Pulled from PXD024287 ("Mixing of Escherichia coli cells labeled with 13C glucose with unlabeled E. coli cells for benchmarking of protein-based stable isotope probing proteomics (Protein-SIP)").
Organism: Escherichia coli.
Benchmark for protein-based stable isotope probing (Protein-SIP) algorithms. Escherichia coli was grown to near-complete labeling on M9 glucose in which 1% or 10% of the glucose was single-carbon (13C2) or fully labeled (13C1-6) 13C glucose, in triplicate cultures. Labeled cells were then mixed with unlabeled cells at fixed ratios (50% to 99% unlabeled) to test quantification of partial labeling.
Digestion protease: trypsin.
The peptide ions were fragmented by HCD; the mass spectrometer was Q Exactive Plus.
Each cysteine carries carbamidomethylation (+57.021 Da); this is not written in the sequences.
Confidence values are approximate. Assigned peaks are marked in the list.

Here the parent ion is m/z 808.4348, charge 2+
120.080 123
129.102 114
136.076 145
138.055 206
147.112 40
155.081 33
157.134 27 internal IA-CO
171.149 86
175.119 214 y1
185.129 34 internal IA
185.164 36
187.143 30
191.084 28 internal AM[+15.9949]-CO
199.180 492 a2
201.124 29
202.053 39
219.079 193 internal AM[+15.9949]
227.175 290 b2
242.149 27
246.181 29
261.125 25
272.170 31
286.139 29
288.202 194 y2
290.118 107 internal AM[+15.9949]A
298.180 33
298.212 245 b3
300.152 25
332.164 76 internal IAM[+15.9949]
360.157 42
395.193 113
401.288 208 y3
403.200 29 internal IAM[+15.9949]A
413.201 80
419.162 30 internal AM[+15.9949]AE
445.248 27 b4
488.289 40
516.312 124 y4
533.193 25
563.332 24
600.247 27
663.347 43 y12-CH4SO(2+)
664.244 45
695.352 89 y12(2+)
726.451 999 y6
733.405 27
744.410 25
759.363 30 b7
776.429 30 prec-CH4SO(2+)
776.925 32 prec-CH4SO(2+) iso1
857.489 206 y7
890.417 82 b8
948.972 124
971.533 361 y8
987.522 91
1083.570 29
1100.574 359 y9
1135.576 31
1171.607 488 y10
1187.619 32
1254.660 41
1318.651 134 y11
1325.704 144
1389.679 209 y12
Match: LIAM[+15.9949]AENMPIDILR
Est. probability: 99%
Alternatives: none
Modified residues: oxidation on M4
Calculated mass: 1614.8473 Da
Explained intensity: 73%
Cleavages seen: 11 of 13
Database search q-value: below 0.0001
Protein: ATP phosphoribosyltransferase (hisG, Q8X8T4)
Order not fixed by the main ion series: P9-I10